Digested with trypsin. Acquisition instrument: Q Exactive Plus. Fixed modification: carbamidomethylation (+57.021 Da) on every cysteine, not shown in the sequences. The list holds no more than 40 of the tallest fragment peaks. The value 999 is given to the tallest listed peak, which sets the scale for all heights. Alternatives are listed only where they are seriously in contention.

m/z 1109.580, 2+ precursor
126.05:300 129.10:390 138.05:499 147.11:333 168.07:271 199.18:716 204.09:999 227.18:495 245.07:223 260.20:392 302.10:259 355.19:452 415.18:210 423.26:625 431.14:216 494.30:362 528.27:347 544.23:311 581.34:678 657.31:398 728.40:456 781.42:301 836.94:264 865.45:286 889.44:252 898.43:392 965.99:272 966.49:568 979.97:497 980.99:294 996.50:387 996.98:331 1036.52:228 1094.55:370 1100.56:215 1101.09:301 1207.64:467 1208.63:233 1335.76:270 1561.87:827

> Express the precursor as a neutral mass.
2217.145 Da, calculated as (m/z − 1.00728) × 2.

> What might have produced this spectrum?
LLGEDEPEKLQTHFSAYIK (high)

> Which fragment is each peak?
129.10 = y1-H2O, 147.11 = y1, 199.18 = a2, 227.18 = b2, 260.20 = y2, 302.10 = int GED, 355.19 = int PEK, 415.18 = int LGED, 423.26 = y3, 431.14 = int GEDE, 494.30 = y4, 528.27 = b5, 581.34 = y5, 657.31 = b6, 728.40 = y6, 781.42 = y13++, 836.94 = y14-H2O++, 865.45 = y7, 889.44 = b16-H2O++, 898.43 = b16++, 966.49 = y8, 979.97 = b17++, 996.50 = y17++, 1036.52 = b18++, 1094.55 = y9, 1100.56 = precursor-H2O++, 1207.64 = y10, 1335.76 = y11, 1561.87 = y13

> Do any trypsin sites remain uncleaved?
No cut occurred after K9, so the count is 1.

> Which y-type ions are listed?
y1, y2, y3, y4, y5, y6, y7, y8, y9, y10, y11, y13 and y17.

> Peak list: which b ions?
b2, b5, b6, b16, b17 and b18.

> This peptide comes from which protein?
Large ribosomal subunit protein uL18z (RPL5A, Q8LBI1), residues 209 to 227 (not unique: other genes encoding it, 6).